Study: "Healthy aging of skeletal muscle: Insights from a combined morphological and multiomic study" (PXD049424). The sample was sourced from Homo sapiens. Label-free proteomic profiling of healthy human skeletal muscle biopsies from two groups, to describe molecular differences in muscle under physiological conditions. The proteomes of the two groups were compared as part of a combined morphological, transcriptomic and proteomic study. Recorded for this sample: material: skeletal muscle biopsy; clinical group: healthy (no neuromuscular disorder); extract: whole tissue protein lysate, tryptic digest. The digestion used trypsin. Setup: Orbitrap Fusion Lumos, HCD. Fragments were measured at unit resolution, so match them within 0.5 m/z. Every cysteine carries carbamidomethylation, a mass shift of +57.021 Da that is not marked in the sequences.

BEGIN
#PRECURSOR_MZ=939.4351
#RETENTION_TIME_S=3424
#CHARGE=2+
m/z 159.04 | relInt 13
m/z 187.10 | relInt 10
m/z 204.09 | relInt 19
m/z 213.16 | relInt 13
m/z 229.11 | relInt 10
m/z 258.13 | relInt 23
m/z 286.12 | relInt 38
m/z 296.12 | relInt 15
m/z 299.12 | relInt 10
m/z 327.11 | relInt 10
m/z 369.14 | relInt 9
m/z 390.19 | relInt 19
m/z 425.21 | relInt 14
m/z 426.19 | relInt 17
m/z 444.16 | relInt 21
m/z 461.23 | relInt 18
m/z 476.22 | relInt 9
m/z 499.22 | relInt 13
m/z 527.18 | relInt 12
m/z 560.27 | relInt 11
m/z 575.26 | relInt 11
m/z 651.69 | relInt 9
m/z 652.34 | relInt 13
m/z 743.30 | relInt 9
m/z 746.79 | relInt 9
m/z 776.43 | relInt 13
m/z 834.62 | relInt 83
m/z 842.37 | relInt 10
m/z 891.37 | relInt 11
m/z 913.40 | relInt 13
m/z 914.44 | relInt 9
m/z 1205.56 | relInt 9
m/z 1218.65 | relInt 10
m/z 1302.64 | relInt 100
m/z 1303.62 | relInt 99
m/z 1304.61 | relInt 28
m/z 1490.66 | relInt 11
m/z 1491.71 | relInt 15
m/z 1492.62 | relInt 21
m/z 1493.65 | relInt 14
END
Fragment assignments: 187.10 (y2-NH3), 204.09 (y2), 258.13 (b3), 369.14 (b4-H2O), 390.19 (y3), 426.19 (b5-H2O), 444.16 (b5), 461.23 (y4), 560.27 (y5), 575.26 (b6), 652.34 (y12²⁺), 746.79 (y14²⁺), 776.43 (y7), 891.37 (y8), 1303.62 (y12), 1304.61 (y12+i), 1491.71 (y14)
Putative peptide: SAVEGMPSN(+0.98)LDSEVAWGK
Match confidence: 0.70
Other candidates: SAVEGMPSNLDSEVAWGK isolated at M+1, probability 0.15
Either deamidation, or the instrument picked a heavier isotope.
From protein: Dystrophin (DMD, P11532)
Location: 1598-1615
Precursor neutral mass: 1876.856 Da